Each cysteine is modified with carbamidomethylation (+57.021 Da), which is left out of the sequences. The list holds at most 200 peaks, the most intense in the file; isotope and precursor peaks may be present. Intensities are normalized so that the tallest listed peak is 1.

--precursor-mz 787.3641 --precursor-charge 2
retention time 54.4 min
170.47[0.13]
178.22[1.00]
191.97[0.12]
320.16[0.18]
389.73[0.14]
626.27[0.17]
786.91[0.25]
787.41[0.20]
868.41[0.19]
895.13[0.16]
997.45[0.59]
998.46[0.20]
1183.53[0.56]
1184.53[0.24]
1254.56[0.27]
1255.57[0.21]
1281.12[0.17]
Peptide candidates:
1. YGVAWEK(gg)YCQR (99%)
Modified residues: a diglycine remnant of ubiquitin on K7; Elemental formula: C70H100N20O20S; Precursor mass error: -0.4 ppm; Intensity explained: 55%; Protein match: Delta(14)-sterol reductase LBR (LBR, Q14739); Residues: 595-605; Organism: Homo sapiens; Neutral mass: 1572.714 Da
Fragment annotation:
- b3, 320.16
- y4, 626.27
- y5, 868.41
- y6, 997.45
- y6 isotope, 998.46
- y7, 1183.53
- y7 isotope, 1184.53
- y8, 1254.56
- y8 isotope, 1255.57

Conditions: Organism: Homo sapiens. Experimental condition: strain: HEK293T; material: cells; genotype: mysterin wild type overexpression; extract: K-ε-GG ubiquitin remnant peptide enrichment. Proteolysis: trypsin. Which instrument and fragmentation? Orbitrap Fusion Lumos and HCD.